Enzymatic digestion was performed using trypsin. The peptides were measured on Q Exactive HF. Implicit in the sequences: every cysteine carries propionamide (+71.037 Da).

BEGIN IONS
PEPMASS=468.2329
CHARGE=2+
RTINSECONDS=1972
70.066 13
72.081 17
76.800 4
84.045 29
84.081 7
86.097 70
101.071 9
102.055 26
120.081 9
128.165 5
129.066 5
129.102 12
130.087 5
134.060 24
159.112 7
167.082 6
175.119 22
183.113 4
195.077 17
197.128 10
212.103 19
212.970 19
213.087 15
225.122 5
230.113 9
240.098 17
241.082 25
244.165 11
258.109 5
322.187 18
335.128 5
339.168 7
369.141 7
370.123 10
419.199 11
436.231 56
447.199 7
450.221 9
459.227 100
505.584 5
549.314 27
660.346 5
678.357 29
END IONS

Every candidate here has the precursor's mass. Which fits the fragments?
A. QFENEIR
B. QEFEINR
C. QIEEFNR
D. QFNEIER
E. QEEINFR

The answer is E.

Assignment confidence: almost certain
Peak labels: y1 at 175.12, y2 at 322.19, y3 at 436.23, y4 at 549.31, y5 at 678.36, b2 at 258.11, y3-17 at 419.20, y5-18 at 660.35, b2-18 at 240.10, b2-17 at 241.08, b3-18 at 369.14, b3-17 at 370.12, a1 at 101.07, a2 at 230.11, prec-18(2+) at 459.23, Imm-E-18 at 84.05, Imm-L/I at 86.10, Imm-E at 102.06, Imm-F at 120.08